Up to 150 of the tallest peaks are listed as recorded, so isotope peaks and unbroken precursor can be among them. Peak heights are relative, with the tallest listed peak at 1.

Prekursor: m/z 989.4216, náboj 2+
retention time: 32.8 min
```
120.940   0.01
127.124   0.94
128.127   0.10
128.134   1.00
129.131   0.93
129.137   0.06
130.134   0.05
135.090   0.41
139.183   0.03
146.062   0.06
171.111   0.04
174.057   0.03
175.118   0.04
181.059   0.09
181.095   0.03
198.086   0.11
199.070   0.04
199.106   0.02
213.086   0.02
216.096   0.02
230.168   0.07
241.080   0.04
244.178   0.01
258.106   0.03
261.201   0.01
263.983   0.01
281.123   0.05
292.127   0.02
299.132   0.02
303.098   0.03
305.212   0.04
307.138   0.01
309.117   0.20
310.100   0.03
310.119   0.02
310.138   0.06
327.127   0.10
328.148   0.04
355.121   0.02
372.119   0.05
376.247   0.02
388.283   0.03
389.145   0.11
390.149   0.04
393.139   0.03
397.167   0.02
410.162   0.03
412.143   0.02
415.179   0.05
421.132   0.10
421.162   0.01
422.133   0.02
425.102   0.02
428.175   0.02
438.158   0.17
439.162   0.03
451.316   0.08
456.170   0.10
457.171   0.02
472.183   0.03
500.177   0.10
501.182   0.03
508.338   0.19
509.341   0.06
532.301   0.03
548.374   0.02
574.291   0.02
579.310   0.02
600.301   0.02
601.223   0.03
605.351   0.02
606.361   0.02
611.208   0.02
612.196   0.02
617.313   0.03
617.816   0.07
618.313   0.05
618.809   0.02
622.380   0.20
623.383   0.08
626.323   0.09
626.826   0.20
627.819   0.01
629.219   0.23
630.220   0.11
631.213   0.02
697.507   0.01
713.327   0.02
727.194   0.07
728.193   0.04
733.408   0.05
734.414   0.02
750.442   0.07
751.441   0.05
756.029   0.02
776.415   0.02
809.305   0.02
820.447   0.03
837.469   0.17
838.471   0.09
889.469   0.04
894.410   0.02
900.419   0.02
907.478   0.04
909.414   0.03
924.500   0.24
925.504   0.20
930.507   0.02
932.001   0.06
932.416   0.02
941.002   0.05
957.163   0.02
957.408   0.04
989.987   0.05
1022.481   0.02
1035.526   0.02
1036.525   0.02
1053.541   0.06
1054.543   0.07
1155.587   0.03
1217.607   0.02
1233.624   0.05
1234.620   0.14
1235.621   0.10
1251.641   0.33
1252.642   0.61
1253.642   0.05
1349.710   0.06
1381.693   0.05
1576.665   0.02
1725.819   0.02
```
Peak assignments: {"451.316": "y1", "508.338": "y2", "622.380": "y3", "750.442": "y4", "837.469": "y5", "924.500": "y6", "1053.541": "y7", "1251.641": "y9", "626.323": "y9(2+)", "174.057": "b1", "303.098": "b2", "727.194": "b5", "605.351": "y3-NH3", "733.408": "y4-NH3", "820.447": "y5-NH3", "907.478": "y6-NH3", "1035.526": "y7-H2O", "1233.624": "y9-H2O", "1234.620": "y9-NH3", "617.313": "y9-H2O(2+)", "617.816": "y9-NH3(2+)", "372.119": "b3-H3PO4", "500.177": "b4-H3PO4", "629.219": "b5-H3PO4", "146.062": "a1", "171.111": "PT-CO internal", "181.095": "PT-H2O internal", "198.086": "SQ-H2O internal", "199.106": "PT internal", "216.096": "SQ internal", "258.106": "QE internal", "310.138": "EPT-H2O internal", "328.148": "EPT internal", "415.179": "PTES internal", "425.102": "ES(+79.97)Q internal", "305.212": "whole tag", "127.124": "reporter ion", "128.127": "reporter ion", "128.134": "reporter ion", "129.131": "reporter ion", "129.137": "reporter ion", "130.134": "reporter ion", "501.182": "b4-H3PO4 M+1", "509.341": "y2 M+1", "618.313": "y9-NH3(2+) M+1", "623.383": "y3 M+1", "630.220": "b5-H3PO4 M+1", "728.193": "b5 M+1", "734.414": "y4-NH3 M+1", "751.441": "y4 M+1", "838.471": "y5 M+1", "925.504": "y6 M+1", "1036.525": "y7-H2O M+1", "1054.543": "y7 M+1", "1235.621": "y9-NH3 M+1"}
Putative peptide: (+42.01)-MES(+79.97)QEPTESSQNGK(+304.21)
Certainty: 99%
Modified residues: acetylation on the N-terminus, phosphorylation on S3 and a TMTpro tag on K14 | Molecular formula: C70[13C]7H126N19[15N]2O35PS | Monoisotopic mass: 1976.8359 Da | Matched intensity: 64% | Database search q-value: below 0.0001 | Protein: ADP-sugar pyrophosphatase (NUDT5, Q9UKK9) | Observed mass: 1976.829 Da | Stretches of unproven order: S3-E5, P6-T7

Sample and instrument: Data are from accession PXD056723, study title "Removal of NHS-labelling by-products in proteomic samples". Species listed for the study: Homo sapiens and Bos taurus. Experimental condition: strain: Expi293; material: cell line tryptic peptides; treatment: pooled quench conditions; extract: phosphopeptide enriched (Zr IMAC); pooled channels: Tris, hydroxylamine, methylamine quench. Cleavage enzyme: trypsin. The fragmentation method was HCD, and the measurements were made on Orbitrap Ascend.